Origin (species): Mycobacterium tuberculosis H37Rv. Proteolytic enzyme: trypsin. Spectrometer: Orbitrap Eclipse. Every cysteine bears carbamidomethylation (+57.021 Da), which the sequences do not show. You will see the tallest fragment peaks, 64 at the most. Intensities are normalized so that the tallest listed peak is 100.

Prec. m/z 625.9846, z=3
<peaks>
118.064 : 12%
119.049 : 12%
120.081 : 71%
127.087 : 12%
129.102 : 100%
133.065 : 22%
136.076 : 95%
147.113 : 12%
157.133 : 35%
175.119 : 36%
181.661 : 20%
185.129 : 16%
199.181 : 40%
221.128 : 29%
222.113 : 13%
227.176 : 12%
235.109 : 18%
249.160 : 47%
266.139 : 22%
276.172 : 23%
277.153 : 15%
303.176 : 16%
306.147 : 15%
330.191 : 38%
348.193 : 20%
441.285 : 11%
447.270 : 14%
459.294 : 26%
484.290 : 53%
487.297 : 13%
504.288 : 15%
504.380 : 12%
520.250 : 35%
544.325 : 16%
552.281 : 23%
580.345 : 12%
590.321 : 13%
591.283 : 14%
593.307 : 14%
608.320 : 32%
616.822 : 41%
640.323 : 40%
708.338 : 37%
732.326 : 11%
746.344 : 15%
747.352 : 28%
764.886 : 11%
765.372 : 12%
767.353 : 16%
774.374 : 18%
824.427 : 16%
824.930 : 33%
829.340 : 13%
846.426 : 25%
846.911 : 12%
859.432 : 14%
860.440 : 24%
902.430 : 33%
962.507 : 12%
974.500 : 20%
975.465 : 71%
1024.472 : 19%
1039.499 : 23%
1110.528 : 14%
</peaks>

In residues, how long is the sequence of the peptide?
17 residues long.

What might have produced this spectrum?
- ALYLYAAAHQDDAVAQR | 0.99

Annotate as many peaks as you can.
175.119 = y1; 303.176 = y2; 544.325 = y5; 774.374 = y7; 902.430 = y8; 1039.499 = y9; 520.250 = y9^2; 1110.528 = y10; 591.283 = y11^2; 708.338 = y13^2; 764.886 = y14^2; 846.426 = y15^2; 185.129 = b2; 348.193 = b3; 974.500 = b9; 157.133 = a2; 306.147 = int(YAA); 136.076 = immonium Y

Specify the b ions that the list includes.
b2, b3 and b9.

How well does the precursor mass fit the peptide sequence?
Calculated m/z: 625.9831; error: +2.4 ppm.

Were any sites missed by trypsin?
None present.